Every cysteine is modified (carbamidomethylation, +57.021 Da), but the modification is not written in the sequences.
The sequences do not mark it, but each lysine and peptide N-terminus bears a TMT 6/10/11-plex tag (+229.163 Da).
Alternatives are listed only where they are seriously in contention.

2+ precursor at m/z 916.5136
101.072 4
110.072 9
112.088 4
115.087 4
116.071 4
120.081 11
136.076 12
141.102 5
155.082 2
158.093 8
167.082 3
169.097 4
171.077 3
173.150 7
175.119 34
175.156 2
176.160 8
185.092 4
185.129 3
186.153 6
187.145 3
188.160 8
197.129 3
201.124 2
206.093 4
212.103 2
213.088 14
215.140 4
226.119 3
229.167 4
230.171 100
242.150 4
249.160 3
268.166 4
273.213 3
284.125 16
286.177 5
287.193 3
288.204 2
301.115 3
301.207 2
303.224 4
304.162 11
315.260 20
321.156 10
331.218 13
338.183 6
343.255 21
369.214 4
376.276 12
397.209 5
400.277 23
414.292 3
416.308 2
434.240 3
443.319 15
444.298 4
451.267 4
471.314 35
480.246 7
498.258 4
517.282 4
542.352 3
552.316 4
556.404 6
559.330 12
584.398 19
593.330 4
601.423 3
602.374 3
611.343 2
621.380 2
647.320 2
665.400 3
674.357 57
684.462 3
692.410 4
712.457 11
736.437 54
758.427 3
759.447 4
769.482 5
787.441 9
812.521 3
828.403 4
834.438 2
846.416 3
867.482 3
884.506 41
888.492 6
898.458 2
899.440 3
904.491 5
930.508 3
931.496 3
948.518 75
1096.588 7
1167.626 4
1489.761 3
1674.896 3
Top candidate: LGALQGDPDALTLYR [confident]
Chemical formula: C79[13C]4H135N20[15N]O25; Cleavages seen: 13 of 14; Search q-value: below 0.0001; Protein match: Vacuolar protein sorting-associated protein 18 homolog (Vps18, Q8R307); Neutral mass: 1831.013 Da; Order not shown by the fragments: P8-D9
Annotation: {"175.119": "y1", "338.183": "y2", "451.267": "y3", "552.316": "y4", "665.400": "y5", "736.437": "y6", "948.518": "y8", "1489.761": "y14", "343.255": "b1", "400.277": "b2", "471.314": "b3", "584.398": "b4", "712.457": "b5", "769.482": "b6", "884.506": "b7", "1096.588": "b9", "1167.626": "b10", "158.093": "y1-NH3", "321.156": "y2-NH3", "434.240": "y3-NH3", "834.438": "y7-NH3", "930.508": "y8-H2O", "931.496": "y8-NH3", "867.482": "b7-NH3", "315.260": "a1", "443.319": "a3", "556.404": "a4", "684.462": "a5", "185.092": "internal-DP-CO", "185.129": "internal-AL", "187.145": "internal-LT-CO", "197.129": "internal-LT-H2O", "213.088": "internal-DP", "215.140": "internal-LT", "242.150": "internal-LQ", "268.166": "internal-ALT-H2O", "284.125": "internal-PDA", "286.177": "internal-ALT", "301.115": "internal-QGD", "397.209": "internal-PDAL", "498.258": "internal-PDALT", "611.343": "internal-PDALTL", "101.072": "immonium Q", "112.088": "immonium R-NH3", "136.076": "immonium Y", "230.171": "whole tag"}

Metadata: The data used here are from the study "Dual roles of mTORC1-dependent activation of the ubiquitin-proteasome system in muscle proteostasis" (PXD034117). Sample species: Mus musculus. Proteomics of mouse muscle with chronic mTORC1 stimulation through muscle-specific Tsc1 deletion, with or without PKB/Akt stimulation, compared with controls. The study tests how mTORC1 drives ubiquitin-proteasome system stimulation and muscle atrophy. Conditions of this sample: material: skeletal muscle. Digested with trypsin. What were the spectra measured on? Q Exactive HF.